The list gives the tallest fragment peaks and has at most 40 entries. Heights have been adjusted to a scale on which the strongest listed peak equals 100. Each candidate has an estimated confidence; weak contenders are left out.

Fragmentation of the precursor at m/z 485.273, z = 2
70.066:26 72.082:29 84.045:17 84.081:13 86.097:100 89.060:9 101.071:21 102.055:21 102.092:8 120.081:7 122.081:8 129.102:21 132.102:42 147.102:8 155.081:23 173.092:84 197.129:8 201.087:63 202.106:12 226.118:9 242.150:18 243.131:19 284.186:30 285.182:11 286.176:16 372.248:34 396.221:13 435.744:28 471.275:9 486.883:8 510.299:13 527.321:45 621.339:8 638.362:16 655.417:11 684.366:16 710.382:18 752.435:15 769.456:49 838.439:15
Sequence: AENKPGLQI
Assignment confidence: confident
Monoisotopic mass: 968.5291 Da; Intensity explained: 66%; Bonds covered: 5 of 8; Source protein: Exonuclease 1 (EXO1, Q9UQ84); Location: 781-789; Protein's organism: Homo sapiens; Measured neutral mass: 968.531 Da
Matched peaks: imm L/I = 86.097, a2 = 173.092, b2 = 201.087, y7 = 769.456, y5 = 527.321, y1 = 132.102, imm P = 70.066, int(PG) = 155.081, imm E = 102.055, imm Q = 101.071, y2-NH3 = 243.131, b7 = 710.382, y2-H2O = 242.150, imm E-H2O = 84.045, b8 = 838.439, y7-NH3 = 752.435, imm K-NH3 = 84.081, y5-NH3 = 510.299, y6 = 655.417

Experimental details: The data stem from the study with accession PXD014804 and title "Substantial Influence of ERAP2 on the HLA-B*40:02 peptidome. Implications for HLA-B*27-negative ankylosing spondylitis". The sample analysed here came from Homo sapiens. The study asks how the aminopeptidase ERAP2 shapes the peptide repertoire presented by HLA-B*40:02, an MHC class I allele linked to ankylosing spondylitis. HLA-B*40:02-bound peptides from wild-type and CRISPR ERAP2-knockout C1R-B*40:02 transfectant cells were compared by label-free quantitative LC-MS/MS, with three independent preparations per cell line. Sample details: strain: HMy2.C1R transfected with HLA-B*40:02; material: B lymphoblastoid cells; extract: HLA class I-bound peptides (W6/32 immunoaffinity, acid elution). The peptides were measured without protease digestion. Measured on Q Exactive (HCD).